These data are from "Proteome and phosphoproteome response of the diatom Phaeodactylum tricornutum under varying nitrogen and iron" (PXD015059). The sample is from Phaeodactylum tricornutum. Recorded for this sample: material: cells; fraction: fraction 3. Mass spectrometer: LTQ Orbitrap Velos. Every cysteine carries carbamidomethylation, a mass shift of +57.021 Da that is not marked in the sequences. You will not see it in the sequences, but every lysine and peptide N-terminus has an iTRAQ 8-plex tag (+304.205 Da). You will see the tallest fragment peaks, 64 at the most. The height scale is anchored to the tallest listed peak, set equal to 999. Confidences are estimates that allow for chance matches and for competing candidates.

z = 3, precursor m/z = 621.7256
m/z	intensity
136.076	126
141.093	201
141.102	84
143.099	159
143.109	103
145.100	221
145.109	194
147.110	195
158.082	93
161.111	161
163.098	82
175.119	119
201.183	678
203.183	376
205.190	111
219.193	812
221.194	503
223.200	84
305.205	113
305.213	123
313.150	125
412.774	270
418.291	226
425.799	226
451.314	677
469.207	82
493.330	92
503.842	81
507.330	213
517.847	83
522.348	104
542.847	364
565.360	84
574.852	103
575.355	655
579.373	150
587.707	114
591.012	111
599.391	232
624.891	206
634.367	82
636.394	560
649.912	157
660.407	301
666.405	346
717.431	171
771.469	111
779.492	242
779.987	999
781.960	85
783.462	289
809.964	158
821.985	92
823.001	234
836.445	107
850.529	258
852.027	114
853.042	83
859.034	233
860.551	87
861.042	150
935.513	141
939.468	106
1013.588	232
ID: LKYALTNK
Estimated probability: 99%
Other candidates: none in contention
Monoisotopic mass: 1862.1757 Da
Neutral mass: 1862.155 Da
Residues the ladder does not order: none
Explained peaks:
136.076	126	imm(Y)
141.093	201	n/a
141.102	84	n/a
143.099	159	n/a
143.109	103	n/a
145.100	221	n/a
145.109	194	n/a
147.110	195	n/a
158.082	93	n/a
161.111	161	n/a
163.098	82	n/a
175.119	119	n/a
201.183	678	n/a
203.183	376	n/a
205.190	111	n/a
219.193	812	n/a
221.194	503	n/a
223.200	84	n/a
305.205	113	n/a
305.213	123	whole tag
313.150	125	n/a
412.774	270	n/a
418.291	226	b1
425.799	226	b2++
451.314	677	y1
469.207	82	n/a
493.330	92	n/a
503.842	81	n/a
507.330	213	b3++
517.847	83	n/a
522.348	104	n/a
542.847	364	b4++
565.360	84	y2
574.852	103	n/a
575.355	655	n/a
579.373	150	n/a
587.707	114	n/a
591.012	111	n/a
599.391	232	b5++
624.891	206	n/a
634.367	82	n/a
636.394	560	n/a
649.912	157	b6++
660.407	301	n/a
666.405	346	y3
717.431	171	n/a
771.469	111	n/a
779.492	242	y4
779.987	999	n/a
781.960	85	n/a
783.462	289	n/a
809.964	158	n/a
821.985	92	n/a
823.001	234	n/a
836.445	107	n/a
850.529	258	y5
852.027	114	n/a
853.042	83	n/a
859.034	233	n/a
860.551	87	n/a
861.042	150	n/a
935.513	141	n/a
939.468	106	n/a
1013.588	232	y6